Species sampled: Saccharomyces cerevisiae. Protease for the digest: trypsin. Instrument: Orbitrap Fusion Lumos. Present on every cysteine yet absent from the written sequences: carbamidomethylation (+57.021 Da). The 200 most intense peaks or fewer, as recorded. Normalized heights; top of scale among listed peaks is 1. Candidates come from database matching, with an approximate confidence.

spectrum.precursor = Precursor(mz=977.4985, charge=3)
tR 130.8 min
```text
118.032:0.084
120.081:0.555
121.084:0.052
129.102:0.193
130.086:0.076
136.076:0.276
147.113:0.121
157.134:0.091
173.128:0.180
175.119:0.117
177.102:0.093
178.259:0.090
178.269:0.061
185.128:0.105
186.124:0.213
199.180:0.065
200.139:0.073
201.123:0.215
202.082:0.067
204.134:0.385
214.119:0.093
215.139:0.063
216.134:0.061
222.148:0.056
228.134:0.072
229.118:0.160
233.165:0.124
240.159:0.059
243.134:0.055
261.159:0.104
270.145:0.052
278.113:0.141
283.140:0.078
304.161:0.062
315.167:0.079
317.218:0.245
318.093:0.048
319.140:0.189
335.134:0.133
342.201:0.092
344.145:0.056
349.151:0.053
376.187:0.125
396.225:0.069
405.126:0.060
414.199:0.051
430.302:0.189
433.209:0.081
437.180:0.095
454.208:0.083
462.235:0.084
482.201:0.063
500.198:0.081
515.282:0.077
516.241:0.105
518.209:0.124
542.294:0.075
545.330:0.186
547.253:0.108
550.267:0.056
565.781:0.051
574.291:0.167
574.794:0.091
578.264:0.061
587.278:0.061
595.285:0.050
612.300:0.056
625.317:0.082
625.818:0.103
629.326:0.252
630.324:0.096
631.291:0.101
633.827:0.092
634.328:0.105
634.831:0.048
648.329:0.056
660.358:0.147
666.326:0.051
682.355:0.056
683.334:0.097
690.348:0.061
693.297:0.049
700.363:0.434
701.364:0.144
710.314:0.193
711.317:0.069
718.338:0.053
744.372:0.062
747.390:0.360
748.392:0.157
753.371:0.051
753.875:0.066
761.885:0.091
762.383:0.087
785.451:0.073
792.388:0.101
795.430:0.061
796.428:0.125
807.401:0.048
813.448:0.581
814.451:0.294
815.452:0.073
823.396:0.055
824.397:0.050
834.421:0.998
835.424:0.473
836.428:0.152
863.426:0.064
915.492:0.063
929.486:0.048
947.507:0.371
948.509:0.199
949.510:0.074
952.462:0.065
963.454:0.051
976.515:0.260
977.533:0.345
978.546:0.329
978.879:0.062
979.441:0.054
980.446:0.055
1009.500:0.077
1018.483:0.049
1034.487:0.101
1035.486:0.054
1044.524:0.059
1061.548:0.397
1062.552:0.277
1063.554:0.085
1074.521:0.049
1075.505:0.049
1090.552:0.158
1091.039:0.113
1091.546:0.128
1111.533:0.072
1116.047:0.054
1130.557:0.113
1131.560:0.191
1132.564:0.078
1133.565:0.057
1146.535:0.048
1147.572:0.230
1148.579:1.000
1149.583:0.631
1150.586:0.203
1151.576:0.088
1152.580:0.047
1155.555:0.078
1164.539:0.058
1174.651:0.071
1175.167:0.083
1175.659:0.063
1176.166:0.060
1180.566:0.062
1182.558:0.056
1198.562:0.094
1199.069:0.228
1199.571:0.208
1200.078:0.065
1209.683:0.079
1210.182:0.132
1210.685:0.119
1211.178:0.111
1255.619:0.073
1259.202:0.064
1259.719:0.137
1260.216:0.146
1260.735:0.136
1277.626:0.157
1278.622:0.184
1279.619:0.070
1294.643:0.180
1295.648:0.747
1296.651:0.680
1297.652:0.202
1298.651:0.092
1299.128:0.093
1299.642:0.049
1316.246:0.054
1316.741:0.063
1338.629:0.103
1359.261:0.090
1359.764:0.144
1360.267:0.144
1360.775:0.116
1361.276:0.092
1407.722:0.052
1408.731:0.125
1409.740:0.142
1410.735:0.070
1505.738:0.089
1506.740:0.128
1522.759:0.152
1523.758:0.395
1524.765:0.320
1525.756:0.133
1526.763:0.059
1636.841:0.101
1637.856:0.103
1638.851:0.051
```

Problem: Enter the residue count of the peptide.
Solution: A total of 27 residues.

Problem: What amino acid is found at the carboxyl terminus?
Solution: Lysine [K].

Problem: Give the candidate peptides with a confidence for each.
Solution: LASKDNAIYNGFIDIFSNLSSDDLLGK
Est. probability: 0.99

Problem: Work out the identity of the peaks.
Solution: 120.081 imm. F | 121.084 imm. F isotope | 129.102 y1-H2O | 130.086 y1-NH3 | 136.076 imm. Y | 147.113 y1 | 157.134 a2 | 173.128 internal-LS-CO | 185.128 b2 | 186.124 y2-H2O | 200.139 internal-NL-CO | 201.123 internal-LS | 202.082 internal-SN | 204.134 y2 | 216.134 internal-SK | 228.134 internal-NL | 229.118 internal-ID | 233.165 internal-FI-CO | 261.159 internal-FI | 278.113 internal-YN | 315.167 b6 2+ | 317.218 y3 | 318.093 internal-SDD | 319.140 internal-NGF | 335.134 internal-YNG | 342.201 internal-IDI | 344.145 internal-DDL | 349.151 internal-FSN | 376.187 internal-FID | 405.126 internal-SSDD | 414.199 internal-DNAI | 430.302 y4 | 433.209 internal-GFID | 462.235 internal-NAIY | 482.201 internal-YNGF | 515.282 b5 | 545.330 y5 | 565.781 b11-NH3 2+ | 574.291 b11 2+ | 574.794 b11 2+ isotope | 612.300 b6-NH3 | 629.326 b6 | 630.324 b6 isotope | 648.329 y12 2+ | 660.358 y6 | 682.355 b7-H2O | 683.334 b7-NH3 | 700.363 b7 | 701.364 b7 isotope | 747.390 y7 | 748.392 y7 isotope | 753.371 b14-NH3 2+ | 753.875 y14-NH3 2+ | 761.885 b14 2+ | 762.383 b14 2+ isotope | 785.451 a8 | 795.430 b8-H2O | 796.428 b8-NH3 | 813.448 b8 | 814.451 b8 isotope | 815.452 b8 2nd isotope | 834.421 y8 | 835.424 y8 isotope | 836.428 y8 2nd isotope | 929.486 y9-H2O | 947.507 y9 | 948.509 y9 isotope | 949.510 y9 2nd isotope | 1044.524 y10-NH3 | 1061.548 y10 | 1062.552 a10 | 1063.554 a10 isotope | 1090.552 b10 | 1091.546 b10 isotope | 1130.557 b11-NH3 | 1131.560 y11-NH3 | 1132.564 y11-NH3 isotope | 1133.565 y11-NH3 2nd isotope | 1147.572 b11 | 1148.579 y11 | 1149.583 y11 isotope | 1150.586 y11 2nd isotope | 1151.576 y21 2+ | 1277.626 b12-NH3 | 1278.622 y12-NH3 | 1279.619 y12-NH3 isotope | 1294.643 b12 | 1295.648 y12 | 1296.651 y12 isotope | 1297.652 y12 2nd isotope | 1298.651 y12 3rd isotope | 1299.128 b24-NH3 2+ | 1407.722 b13 | 1408.731 y13 | 1409.740 y13 isotope | 1410.735 y13 2nd isotope | 1505.738 b14-NH3 | 1506.740 y14-NH3 | 1522.759 b14 | 1523.758 y14 | 1524.765 y14 isotope | 1525.756 y14 2nd isotope | 1526.763 y14 3rd isotope | 1636.841 y15 | 1637.856 y15 isotope | 1638.851 y15 2nd isotope